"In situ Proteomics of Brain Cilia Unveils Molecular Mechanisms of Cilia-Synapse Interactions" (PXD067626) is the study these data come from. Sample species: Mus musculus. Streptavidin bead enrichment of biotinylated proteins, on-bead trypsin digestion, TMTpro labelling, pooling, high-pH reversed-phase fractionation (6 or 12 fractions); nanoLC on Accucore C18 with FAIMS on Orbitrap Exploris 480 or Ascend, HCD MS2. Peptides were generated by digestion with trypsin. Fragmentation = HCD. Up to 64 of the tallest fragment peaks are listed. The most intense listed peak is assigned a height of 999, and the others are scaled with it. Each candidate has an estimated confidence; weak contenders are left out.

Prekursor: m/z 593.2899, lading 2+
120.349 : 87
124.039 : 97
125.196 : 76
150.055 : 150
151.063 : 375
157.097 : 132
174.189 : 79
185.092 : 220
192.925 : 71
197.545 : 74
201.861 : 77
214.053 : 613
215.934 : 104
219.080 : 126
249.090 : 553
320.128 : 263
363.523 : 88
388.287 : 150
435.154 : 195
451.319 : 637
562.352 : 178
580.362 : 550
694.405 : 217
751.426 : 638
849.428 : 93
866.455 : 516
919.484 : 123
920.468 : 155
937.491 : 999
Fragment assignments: 451.319 [y1], 580.362 [y2], 694.405 [y3], 751.426 [y4], 866.455 [y5], 937.491 [y6], 249.090 [b2], 320.128 [b3], 435.154 [b4], 562.352 [y2-H2O], 849.428 [y5-NH3], 919.484 [y6-H2O], 920.468 [y6-NH3], 185.092 [b2-CH4SO], 219.080 [int(M(ox)A)]
Likeliest peptide: TM(ox)ADGNEK(tmtpro)
Reliability: very strong
Alternatives: none in contention
Mods: oxidation on M2 and a TMTpro tag on K8
Chemical formula: C41[13C]7H81N11[15N]2O19S
Precursor mass error: -1.3 ppm
Bond coverage: 6 of 7
Organism: Mus musculus
Neutral mass: 1184.565 Da